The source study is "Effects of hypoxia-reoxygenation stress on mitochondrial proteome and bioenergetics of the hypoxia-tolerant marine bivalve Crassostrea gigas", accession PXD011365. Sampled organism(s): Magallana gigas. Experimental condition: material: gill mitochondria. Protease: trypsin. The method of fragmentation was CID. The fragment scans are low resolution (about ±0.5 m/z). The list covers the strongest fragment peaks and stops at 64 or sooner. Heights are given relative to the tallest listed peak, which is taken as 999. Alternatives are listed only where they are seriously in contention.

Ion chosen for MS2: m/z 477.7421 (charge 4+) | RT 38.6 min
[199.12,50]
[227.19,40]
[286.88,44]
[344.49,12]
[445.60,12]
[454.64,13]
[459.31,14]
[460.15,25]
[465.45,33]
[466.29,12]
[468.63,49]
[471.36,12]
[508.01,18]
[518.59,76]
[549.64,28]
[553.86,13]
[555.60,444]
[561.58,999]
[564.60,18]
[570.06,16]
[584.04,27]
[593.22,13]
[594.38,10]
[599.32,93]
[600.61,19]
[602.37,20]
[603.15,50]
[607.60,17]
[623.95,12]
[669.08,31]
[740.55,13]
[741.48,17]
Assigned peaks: 561.58 = y14+++ | 599.32 = y15+++ | 227.19 = b2 | 199.12 = a2
ID: LIESEHYAYDDVAVKR
Match confidence: highly likely, 90%
Mods: none
Elemental formula: C85H130N22O28
Error: -1.7 ppm
Backbone bonds with an ion: 2 of 15
Protein match: Spectrin alpha chain (CGI_10025721, K1R401)
Location: 546-561
Taxon: Magallana gigas
Order not shown by the fragments: E3-R16